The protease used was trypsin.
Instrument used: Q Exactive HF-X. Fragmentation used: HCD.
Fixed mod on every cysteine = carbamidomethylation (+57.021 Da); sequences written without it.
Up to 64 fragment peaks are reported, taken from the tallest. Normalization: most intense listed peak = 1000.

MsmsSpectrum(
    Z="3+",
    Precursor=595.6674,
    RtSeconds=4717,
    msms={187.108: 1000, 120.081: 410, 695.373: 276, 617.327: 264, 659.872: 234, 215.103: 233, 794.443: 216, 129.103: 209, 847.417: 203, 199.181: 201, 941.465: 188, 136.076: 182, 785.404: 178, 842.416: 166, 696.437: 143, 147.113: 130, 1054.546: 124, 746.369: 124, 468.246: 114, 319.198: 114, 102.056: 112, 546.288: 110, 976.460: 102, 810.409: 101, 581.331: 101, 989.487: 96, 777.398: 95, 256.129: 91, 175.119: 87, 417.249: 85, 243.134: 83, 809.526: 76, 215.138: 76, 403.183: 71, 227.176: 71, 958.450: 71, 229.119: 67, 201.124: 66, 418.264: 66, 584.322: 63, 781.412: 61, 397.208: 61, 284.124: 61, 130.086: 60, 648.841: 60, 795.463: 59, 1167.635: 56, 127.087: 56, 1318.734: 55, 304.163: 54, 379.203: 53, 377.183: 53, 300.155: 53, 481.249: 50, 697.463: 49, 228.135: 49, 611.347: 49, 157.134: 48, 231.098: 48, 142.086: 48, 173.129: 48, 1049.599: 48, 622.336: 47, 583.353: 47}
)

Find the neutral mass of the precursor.
1783.980 Da, where the mass equals 3 times (m/z − 1.00728).

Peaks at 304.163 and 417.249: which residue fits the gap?
Gap: 113.086 | Match: leucine or isoleucine (L/I) | Residue mass: 113.084

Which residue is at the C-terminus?
The residue is arginine (R).

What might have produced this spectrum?
LKAQALAIETEAELER (confidence 0.90)

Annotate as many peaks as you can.
617.327 (y5), 847.417 (y7), 696.437 (b7), 746.369 (y6), 102.056 (imm. E), 546.288 (y4), 976.460 (y8), 175.119 (y1), 417.249 (y3), 809.526 (b8), 958.450 (y8-H2O), 304.163 (y2), 611.347 (b12-H2O 2+)

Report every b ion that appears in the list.
b7 and b8.